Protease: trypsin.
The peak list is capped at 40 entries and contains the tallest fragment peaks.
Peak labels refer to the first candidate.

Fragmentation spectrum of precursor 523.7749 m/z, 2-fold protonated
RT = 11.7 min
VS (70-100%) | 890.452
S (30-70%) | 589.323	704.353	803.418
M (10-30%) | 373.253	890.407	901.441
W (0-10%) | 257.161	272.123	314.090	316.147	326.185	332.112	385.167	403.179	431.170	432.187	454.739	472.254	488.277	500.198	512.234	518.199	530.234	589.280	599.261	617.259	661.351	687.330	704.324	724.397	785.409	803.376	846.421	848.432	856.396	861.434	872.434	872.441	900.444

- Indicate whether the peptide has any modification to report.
  Yes. What should be reported: carbamidomethylation on the N-terminus.

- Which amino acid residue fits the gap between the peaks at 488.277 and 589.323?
  The gap comes to 101.046. The residue that fits is threonine (T), residue mass 101.048.

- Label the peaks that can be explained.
  373.253 -> y3 | 488.277 -> y4 | 589.323 -> y5 | 704.353 -> y6 | 803.418 -> y7 | 890.452 -> y8 | 872.434 -> b8 | 257.161 -> y2-NH3 | 687.330 -> y6-NH3 | 785.409 -> y7-H2O | 872.441 -> y8-H2O | 316.147 -> int VDT | 403.179 -> int SVDT | 431.170 -> int VDTD

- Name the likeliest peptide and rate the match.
    [Carbamidomethyl]-VSVDTDVVR (0.85)
  none of these (0.15)